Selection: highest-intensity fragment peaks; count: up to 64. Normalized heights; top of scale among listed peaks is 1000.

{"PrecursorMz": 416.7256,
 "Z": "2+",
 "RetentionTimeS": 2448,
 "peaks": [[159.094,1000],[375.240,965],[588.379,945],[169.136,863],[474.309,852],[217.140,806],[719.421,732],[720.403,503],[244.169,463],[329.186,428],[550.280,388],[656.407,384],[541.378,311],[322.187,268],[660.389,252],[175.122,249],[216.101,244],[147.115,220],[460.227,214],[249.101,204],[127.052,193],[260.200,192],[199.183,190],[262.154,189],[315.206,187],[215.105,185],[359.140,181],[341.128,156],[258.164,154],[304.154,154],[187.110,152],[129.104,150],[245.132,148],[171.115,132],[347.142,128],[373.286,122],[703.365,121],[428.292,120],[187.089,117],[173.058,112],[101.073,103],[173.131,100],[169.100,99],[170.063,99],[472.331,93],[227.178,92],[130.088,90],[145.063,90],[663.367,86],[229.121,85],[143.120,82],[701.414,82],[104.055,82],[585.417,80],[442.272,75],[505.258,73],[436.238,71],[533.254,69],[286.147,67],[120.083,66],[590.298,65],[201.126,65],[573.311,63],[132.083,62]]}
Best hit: GDWVISR
ID confidence: confident
Theoretical neutral mass: 831.4239 Da | Matched intensity: 28% | Bond coverage: 5 of 6 | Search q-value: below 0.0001 | Residues whose order the peaks leave open: G1-D2
Assigned peaks: 159.094 [imm. W], 375.240 [y3], 474.309 [y4], 322.187 [y5-NH3^2], 660.389 [y5], 175.122 [y1], 262.154 [y2], 359.140 [b3], 341.128 [b3-H2O], 173.058 [b2], 145.063 [a2]
Further peaks fit a co-eluting peptide: IMSQLIK/2 at m/z 416.76, with 147.115 [y1], 260.200 [y2], 373.286 [y3], 460.227 [b4], 573.311 [b5], 588.379 [y5], 719.421 [y6]

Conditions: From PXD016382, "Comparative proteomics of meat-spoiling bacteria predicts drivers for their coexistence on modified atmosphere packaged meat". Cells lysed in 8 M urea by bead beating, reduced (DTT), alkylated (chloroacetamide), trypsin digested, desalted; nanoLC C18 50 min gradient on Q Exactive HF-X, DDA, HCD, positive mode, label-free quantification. Recorded for this sample: material: bacterial cells; medium: meat simulation medium; time: exponential growth phase. Digestion: trypsin. Spectra were recorded on Q Exactive HF-X using HCD fragmentation.